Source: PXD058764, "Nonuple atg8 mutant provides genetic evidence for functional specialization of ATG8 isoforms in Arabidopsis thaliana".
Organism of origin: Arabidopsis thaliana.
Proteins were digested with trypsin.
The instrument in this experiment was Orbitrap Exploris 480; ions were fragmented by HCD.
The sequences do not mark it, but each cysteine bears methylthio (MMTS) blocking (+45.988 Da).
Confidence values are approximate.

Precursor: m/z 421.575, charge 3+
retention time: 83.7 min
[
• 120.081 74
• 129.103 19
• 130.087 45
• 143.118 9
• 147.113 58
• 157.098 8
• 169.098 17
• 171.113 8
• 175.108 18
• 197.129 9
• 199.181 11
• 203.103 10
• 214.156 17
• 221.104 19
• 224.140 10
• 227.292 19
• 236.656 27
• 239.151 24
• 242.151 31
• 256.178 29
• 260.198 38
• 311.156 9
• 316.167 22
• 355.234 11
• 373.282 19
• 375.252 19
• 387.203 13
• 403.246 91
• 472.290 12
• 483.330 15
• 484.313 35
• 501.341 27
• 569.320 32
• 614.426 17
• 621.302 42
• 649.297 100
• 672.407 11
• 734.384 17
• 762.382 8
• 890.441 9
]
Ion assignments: 147.113 y1 +K, 260.198 y2 +I, 373.282 y3 +I, 501.341 y4 +Q, 614.426 y5 +I, 256.178 b2 +VR, 403.246 b3 +F, 649.297 b5 +PC, 762.382 b6 +I, 890.441 b7 +Q, 129.103 y1-H2O, 130.087 y1-NH3, 483.330 y4-H2O, 484.313 y4-NH3, 239.151 b2-NH3, 120.081 b2-NH3++, 375.252 a3, 621.302 a5, 734.384 a6, 214.156 internal IQ-CO, 242.151 internal IQ, 355.234 internal IQI
Match: VRFPCIQIIK, 99%
Modifications: only the fixed ones; Chemical formula: C58H99N15O12S2; Share of listed intensity explained: 74%; Bonds covered: 7 of 9; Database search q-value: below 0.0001; Order taken from the database: V1-R2, P4-C5